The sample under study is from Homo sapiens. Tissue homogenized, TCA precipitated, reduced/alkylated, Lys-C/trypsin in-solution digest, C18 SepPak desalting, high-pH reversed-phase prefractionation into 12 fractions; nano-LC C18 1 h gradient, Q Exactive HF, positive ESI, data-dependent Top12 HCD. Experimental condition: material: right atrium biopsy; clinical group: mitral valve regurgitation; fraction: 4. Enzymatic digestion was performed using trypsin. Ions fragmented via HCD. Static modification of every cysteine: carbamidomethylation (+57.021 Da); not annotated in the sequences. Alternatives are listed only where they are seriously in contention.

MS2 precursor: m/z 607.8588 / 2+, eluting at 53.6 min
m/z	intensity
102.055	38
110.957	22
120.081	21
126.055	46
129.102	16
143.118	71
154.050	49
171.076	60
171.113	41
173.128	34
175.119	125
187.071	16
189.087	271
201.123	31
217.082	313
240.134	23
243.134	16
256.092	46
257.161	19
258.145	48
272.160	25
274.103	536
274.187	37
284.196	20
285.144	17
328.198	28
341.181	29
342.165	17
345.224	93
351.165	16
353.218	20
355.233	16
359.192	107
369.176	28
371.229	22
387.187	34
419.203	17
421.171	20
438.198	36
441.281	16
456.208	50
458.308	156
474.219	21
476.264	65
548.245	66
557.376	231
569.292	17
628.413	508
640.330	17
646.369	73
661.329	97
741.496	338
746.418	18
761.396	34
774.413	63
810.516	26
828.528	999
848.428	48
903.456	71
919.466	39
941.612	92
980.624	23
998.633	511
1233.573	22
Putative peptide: SEGLSLAVLAVR
Probability correct: 0.99
Modifications: none
Calculated monoisotopic mass: 1213.7030 Da
Intensity explained: 83%
Backbone bonds with an ion: 10 of 11
Organism: Homo sapiens
Observed mass: 1213.703 Da
Order taken from the database: S1-E2
Labelled peaks: y1 175.119, y2 274.187, y3 345.224, y4 458.308, y5 557.376, y6 628.413, y7 741.496, y8 828.528, y9 941.612, y10 998.633, b2 217.082, b3 274.103, b4 387.187, b5 474.219, y2-NH3 257.161, y3-NH3 328.198, y4-NH3 441.281, y8-H2O 810.516, y10-H2O 980.624, b3-H2O 256.092, b4-H2O 369.176, b5-H2O 456.208, b6-H2O 569.292, b7-H2O 640.330, a2 189.087, a4 359.192, GL-CO internal 143.118, GL internal 171.113, LS-CO internal 173.128, EG internal 187.071, LS internal 201.123, GLS-H2O internal 240.134, GLS internal 258.145, SLA internal 272.160, LAV internal 284.196, AVLA internal 355.233, GLSL internal 371.229, immonium E 102.055